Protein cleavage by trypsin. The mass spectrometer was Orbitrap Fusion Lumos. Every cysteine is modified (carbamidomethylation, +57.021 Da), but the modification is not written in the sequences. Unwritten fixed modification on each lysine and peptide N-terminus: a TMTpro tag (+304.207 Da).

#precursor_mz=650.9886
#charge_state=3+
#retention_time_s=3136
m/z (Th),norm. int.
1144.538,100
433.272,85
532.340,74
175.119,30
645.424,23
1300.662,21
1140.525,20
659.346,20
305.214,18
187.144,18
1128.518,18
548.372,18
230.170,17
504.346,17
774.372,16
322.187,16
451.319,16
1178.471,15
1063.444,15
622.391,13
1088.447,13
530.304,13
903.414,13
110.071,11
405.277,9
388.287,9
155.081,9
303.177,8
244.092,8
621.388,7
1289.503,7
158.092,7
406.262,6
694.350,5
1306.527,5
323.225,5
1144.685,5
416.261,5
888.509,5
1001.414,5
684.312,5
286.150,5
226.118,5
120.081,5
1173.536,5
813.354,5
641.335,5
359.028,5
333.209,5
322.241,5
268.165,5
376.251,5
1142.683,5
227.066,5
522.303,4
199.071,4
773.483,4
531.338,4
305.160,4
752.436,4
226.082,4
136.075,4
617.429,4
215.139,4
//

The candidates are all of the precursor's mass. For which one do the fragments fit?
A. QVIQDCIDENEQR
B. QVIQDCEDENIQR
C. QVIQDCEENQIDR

B, QVIQDCEDENIQR. Matched b and y ions per candidate: 11 for A, 15 for B and 11 for C.

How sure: 99%
Peaks accounted for: b1 = 433.272, b2 = 532.340, y1 = 175.119, b3 = 645.424, y5 = 659.346, whole tag = 305.214, a2 = 504.346, y6 = 774.372, y9 = 1178.471, y8 = 1063.444, y4 = 530.304, y7 = 903.414, a1 = 405.277, y2 = 303.177, internal-QD = 244.092, y10-NH3 = 1289.503, y1-NH3 = 158.092, y10 = 1306.527, y3 = 416.261, b5 = 888.509, y2-NH3 = 286.150, y5-H2O = 641.335, b4 = 773.483, a3 = 617.429